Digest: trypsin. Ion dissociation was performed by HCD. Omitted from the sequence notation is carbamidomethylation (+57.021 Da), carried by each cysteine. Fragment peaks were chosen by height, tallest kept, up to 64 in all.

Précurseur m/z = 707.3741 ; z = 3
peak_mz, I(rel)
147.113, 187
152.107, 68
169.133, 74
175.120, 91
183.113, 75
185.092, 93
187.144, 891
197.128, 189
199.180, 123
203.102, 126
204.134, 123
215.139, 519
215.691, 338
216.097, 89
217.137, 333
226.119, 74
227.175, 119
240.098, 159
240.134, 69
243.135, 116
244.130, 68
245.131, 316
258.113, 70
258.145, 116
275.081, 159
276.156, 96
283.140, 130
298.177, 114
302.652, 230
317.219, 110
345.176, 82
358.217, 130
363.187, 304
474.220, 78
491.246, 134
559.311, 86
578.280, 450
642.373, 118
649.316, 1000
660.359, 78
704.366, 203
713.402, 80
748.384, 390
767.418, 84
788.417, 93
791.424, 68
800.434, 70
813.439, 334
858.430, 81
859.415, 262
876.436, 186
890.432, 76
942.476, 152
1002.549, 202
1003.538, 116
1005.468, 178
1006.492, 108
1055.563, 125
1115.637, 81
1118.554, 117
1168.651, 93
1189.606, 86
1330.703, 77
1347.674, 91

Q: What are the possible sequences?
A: ITTTDKLGTALEQVASQSEK (prob. 99%)

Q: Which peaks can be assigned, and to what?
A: 147.113 = y1; 185.092 = int. TT-H2O; 187.144 = a2; 197.128 = b2-H2O; 203.102 = int. TT; 215.139 = b2; 216.097 = int. SQ; 243.135 = int. LE; 244.130 = int. DK; 258.145 = y2-H2O; 276.156 = y2; 298.177 = b3-H2O; 345.176 = y3-H2O; 363.187 = y3; 474.220 = y4-NH3; 491.246 = y4; 578.280 = y5; 649.316 = y6; 660.359 = b6; 748.384 = y7; 813.439 = b8-NH3; 858.430 = y8-H2O; 859.415 = y8-NH3; 876.436 = y8; 1002.549 = b10; 1115.637 = b11; 1189.606 = y11; 1347.674 = y13